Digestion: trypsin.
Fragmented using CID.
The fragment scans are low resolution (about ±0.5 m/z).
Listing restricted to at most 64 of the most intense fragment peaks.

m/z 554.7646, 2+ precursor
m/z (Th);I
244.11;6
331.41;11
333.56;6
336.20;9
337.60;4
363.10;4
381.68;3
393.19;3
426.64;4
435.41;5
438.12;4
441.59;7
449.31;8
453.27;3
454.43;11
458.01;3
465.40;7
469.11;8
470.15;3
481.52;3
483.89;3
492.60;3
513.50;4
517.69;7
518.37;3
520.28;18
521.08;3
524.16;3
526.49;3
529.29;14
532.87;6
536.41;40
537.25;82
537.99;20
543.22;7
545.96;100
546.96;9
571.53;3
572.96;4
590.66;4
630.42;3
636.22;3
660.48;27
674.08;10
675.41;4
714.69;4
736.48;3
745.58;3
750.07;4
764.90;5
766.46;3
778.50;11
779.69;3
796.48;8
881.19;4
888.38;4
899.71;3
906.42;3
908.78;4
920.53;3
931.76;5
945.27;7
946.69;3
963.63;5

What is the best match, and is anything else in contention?
YGDLSNQPSK 0.90

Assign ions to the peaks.
331.41	y3
336.20	b3
449.31	b4
518.37	b5-18
536.41	b5
545.96	precursor-18^2
660.48	y6
778.50	b7
779.69	b7 M+1

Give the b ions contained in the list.
b3, b4, b5 and b7.